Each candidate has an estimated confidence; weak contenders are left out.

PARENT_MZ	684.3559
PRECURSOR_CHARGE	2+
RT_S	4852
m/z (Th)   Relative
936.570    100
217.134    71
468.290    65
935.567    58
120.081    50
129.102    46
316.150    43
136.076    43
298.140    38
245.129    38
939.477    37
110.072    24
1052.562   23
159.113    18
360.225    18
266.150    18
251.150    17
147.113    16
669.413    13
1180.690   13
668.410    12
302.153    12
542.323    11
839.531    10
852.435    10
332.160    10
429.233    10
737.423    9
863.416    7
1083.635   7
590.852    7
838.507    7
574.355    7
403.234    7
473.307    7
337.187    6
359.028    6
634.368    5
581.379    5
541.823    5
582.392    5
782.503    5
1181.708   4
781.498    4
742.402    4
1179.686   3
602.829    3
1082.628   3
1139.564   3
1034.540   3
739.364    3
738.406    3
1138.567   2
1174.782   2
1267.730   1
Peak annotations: 147.113 (y1+), 360.225 (y4+), 473.307 (y5+), 574.355 (y6+), 737.423 (y7+), 939.477 (y9+), 1052.562 (y10+), 316.150 (b3+), 429.233 (b4+), 129.102 (y1-H2O+), 298.140 (b3-H2O+), 136.076 (imm. Y)
Leading candidate: (ac)-SSVLSDYTIGGVK, very strong, 99%
Mods: acetylation on the N-terminus | Chemical formula: C60H98N14O22 | Error: -0.6 ppm | Share of listed intensity explained: 31% | Protein: Fanconi anemia group J protein homolog (Brip1, Q5SXJ3) | Location: 2-14 | Measured neutral mass: 1366.697 Da
Likely also present: VSPFPGLSIPVPR [z=2] - 468.290 (y4+), 581.379 (y5+), 668.410 (y6+), 935.567 (y9+), 1082.628 (y10+), 1179.686 (y11+)

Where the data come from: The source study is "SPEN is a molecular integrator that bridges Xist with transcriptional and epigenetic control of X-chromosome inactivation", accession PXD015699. Source organism: Mus musculus. Digestion of the proteins employed trypsin. Instrument: Q Exactive HF-X, HCD.